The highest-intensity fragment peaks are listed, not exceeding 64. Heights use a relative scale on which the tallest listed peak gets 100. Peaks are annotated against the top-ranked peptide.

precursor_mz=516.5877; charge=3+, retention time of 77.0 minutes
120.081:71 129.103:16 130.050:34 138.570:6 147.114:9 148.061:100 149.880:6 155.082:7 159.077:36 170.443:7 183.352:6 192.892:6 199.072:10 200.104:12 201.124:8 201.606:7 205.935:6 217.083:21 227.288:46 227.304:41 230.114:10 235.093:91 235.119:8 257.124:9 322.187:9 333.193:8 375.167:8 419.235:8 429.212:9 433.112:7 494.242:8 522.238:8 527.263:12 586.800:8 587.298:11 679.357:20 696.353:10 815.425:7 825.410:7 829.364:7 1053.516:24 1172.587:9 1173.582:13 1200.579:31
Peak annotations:
* 120.081 = F immonium
* 130.050 = y1-H2O
* 148.061 = y1
* 155.082 = internal PG
* 159.077 = b2
* 200.104 = internal AQ
* 201.124 = internal LS
* 217.083 = y2-H2O
* 230.114 = b3
* 235.093 = y2
* 235.119 = internal HP
* 257.124 = internal GAQ
* 322.187 = internal AIH
* 375.167 = internal PGYG
* 429.212 = b5
* 522.238 = internal PGYGF
* 527.263 = b11^2
* 586.800 = y11-H2O^2
* 587.298 = y11-H2O^2 13C
* 679.357 = b7
* 815.425 = b9-H2O
* 1053.516 = b11
* 1172.587 = y11-H2O
* 1173.582 = y11-H2O 13C
* 1200.579 = b12
Best match: TGAQAIHPGYGFLSE (secure)
Theoretical neutral mass: 1546.7416 Da
Precursor error: -0.2 ppm
Explained intensity: 72%
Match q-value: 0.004
Peptide ends: one end was not made by the enzyme
Order taken from the database: T1-G2, Q4-A5, I6-H7, P8-G11

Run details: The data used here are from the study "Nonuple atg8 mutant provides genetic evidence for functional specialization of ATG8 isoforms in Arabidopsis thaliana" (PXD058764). The sample was sourced from Arabidopsis thaliana. Sample conditions: strain: Col-0; material: seedlings, 7-day-old; extract: streptavidin pull-down of biotinylated proteins, on-bead trypsin digest. Enzyme used for proteolysis: trypsin. Data were collected with HCD fragmentation on Orbitrap Exploris 480.